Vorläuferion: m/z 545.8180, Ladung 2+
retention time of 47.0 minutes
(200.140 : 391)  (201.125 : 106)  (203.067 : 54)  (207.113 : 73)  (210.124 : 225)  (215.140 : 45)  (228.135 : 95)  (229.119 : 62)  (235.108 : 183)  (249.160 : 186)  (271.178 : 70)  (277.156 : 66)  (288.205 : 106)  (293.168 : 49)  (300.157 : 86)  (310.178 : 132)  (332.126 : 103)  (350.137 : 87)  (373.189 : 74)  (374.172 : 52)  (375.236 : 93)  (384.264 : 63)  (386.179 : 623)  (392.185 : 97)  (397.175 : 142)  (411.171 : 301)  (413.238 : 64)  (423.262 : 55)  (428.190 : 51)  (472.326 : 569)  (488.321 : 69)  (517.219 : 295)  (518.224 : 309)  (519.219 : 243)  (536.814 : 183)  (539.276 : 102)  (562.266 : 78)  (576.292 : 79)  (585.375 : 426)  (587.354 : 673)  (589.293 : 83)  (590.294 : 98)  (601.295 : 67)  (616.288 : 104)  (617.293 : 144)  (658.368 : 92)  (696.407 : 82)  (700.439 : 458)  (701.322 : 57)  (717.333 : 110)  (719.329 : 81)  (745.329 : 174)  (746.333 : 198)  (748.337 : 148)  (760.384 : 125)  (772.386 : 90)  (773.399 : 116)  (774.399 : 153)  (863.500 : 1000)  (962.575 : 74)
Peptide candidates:
1. QVYLDALLR (high)
Molecular formula: C50H83N13O14
Monoisotopic mass: 1089.6182 Da
Error: +2.9 ppm
Bonds covered: 6 of 8
Taxon: Galleria mellonella
Peak labels: a2 (200.140) | int. LD-CO (201.125) | b2-H2O (210.124) | b2 (228.135) | int. LD (229.119) | int. YL-CO (249.160) | y2-NH3 (271.178) | int. YL (277.156) | y2 (288.205) | int. LDA (300.157) | b3-H2O (373.189) | b3-NH3 (374.172) | y3-NH3 (384.264) | int. YLD (392.185) | int. LDAL (413.238) | y4 (472.326) | precursor-H2O 2+ (536.814) | y5 (587.354) | b5-H2O (601.295) | y6 (700.439) | y7 (863.500) | y8 (962.575)

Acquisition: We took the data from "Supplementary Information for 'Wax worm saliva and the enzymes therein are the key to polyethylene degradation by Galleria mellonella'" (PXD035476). This sample is of Galleria mellonella origin. Protease used: trypsin. Tandem mass spectra were obtained on Q Exactive HF.